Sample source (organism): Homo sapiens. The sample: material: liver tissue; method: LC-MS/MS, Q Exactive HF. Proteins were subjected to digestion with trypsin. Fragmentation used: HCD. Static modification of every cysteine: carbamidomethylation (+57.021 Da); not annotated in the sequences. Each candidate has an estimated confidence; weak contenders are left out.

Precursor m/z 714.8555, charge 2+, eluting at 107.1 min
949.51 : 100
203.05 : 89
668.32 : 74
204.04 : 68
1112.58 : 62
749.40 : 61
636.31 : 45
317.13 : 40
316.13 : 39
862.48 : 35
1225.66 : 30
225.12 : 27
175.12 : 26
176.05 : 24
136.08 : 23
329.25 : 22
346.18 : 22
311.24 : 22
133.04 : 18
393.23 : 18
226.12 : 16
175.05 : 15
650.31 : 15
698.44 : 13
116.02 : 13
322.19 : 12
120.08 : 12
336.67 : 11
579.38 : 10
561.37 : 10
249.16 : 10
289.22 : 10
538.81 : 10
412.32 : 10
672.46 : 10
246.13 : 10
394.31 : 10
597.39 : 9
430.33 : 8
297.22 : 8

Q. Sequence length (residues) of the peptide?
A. 11 amino acid residues.

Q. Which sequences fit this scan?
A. [Carbamyl]-CLYSLINEAFR (90%)

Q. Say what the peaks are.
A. 120.08 imm. F, 133.04 imm. C(cam), 136.08 imm. Y, 175.12 y_1, 176.05 a_1, 204.04 b_1, 317.13 b_2, 322.19 y_2, 393.23 y_3, 636.31 y_5, 749.40 y_6, 862.48 y_7, 949.51 y_8, 1112.58 y_9, 1225.66 y_10

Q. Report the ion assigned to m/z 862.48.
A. It is y_7 at m/z 862.48: the last 7 residues (LINEAFR), charge 1+.

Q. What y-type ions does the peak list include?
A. y1, y2, y3, y5, y6, y7, y8, y9 and y10.

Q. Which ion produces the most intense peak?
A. You are looking at y_8 at m/z 949.51, which corresponds to the last 8 residues (SLINEAFR), charge 1+.

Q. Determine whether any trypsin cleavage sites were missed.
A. No missed cleavages.